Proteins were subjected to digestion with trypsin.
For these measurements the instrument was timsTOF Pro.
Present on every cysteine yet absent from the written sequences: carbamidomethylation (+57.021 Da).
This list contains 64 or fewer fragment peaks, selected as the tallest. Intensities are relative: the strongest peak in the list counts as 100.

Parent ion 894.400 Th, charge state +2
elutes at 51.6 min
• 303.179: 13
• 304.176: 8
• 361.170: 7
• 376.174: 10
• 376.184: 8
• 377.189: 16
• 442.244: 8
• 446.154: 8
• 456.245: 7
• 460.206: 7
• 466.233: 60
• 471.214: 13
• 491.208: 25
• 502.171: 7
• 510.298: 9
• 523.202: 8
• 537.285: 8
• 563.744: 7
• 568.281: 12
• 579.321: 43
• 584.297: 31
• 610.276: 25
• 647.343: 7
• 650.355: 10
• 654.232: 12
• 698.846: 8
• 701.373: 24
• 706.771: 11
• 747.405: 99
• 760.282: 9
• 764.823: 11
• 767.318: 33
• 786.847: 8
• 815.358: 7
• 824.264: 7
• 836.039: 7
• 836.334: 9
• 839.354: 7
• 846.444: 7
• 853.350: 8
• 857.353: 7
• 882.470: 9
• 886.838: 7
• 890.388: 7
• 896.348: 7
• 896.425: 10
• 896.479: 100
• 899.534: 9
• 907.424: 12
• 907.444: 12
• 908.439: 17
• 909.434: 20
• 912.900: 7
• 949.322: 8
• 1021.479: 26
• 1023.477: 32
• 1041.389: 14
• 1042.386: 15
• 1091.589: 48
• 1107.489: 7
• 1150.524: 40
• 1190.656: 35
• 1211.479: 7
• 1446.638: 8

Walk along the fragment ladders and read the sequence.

Precursor m/z 894.400, charge 2+, neutral mass 1786.785 Da.

y-ion series, C-terminus onward, starting at 19.018 (water plus a proton):
y2 303.179: +284.161 = tentatively Q + R, order unknown
y3 466.233: +163.054 = Y
y4 579.321: +113.088 = L/I
y5 650.355: +71.034 = A
y6 747.405: +97.050 = P
y7 907.444: +160.039 = C(+57.02)
y8 1021.479: +114.035 = N
y9 1150.524: +129.045 = E
Whole peptide (MH+) minus the last y ion: 637.27 = a gap, not read here

b ions read from the N-terminal end; the starting point is a proton (1.007):
b? 376.184: +375.177 = a gap, not read here
b? 491.208: +115.024 = D
b? 767.318: +276.110 = tentatively E + F, order unknown
b? 1041.389: +274.071 = tentatively C(+57.02) + N, order unknown

b 491.208 plus y 1150.524 differs from the neutral mass plus two protons by 147.07 = F

The steps fix {375.177}DFENCPALY{284.161}, where a mass stands for residues that they leave open. L stands for leucine or isoleucine, which have the same mass.

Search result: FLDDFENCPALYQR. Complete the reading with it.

- FLD: calculated 375.179, observed 375.177
- QR: calculated 284.160, observed 284.161
Whole peptide: calculated 1786.798 Da, measured 1786.785.

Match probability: 99%
Explained peaks:
y(2)	303.179
b(3)	376.184
y(3)	466.233
b(4)	491.208
y(4)	579.321
y(5)	650.355
y(6)	747.405
b(6)	767.318
y(7)	907.444
y(8)	1021.479
b(8)	1041.389
b(8) iso1	1042.386
y(9)	1150.524